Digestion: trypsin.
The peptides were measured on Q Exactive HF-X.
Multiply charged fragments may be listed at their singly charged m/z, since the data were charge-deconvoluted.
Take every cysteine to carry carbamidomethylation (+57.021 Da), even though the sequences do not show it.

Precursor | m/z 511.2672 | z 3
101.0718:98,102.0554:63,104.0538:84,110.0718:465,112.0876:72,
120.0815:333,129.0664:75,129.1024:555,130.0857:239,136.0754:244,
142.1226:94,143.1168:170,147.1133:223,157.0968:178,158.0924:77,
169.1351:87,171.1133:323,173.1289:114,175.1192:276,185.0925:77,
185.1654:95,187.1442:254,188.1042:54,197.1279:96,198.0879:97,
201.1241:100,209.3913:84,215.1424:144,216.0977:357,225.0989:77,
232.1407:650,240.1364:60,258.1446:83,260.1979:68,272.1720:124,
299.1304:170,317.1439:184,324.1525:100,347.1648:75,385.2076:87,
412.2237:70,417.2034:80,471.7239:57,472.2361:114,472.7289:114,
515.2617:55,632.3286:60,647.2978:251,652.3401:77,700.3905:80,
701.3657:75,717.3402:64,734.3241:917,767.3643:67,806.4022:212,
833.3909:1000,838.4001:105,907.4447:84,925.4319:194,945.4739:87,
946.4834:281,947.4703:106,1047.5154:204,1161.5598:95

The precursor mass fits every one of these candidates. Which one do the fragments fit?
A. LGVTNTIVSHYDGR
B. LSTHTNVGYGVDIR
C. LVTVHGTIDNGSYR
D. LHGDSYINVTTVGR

Option A: LGVTNTIVSHYDGR.

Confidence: 0.99
Ions assigned:
y1: 175.1192
y2: 232.1407
y3: 347.1648
y5: 647.2978
y5²⁺: 324.1525
y6: 734.3241
y7: 833.3909
y7²⁺: 417.2034
y8: 946.4834
y9: 1047.5154
y10: 1161.5598
b2: 171.1133
y1-NH3: 158.0924
y9-H2O²⁺: 515.2617
a2: 143.1168
GV-CO internal: 129.1024
GV internal: 157.0968
VT-CO internal: 173.1289
TN-CO internal: 188.1042
TN-H2O internal: 198.0879
VT internal: 201.1241
TN internal: 216.0977
SH internal: 225.0989
GVT-H2O internal: 240.1364
GVT internal: 258.1446
TNT internal: 317.1439
Imm-H: 110.0718
Imm-R-NH3: 112.0876
Imm-Y: 136.0754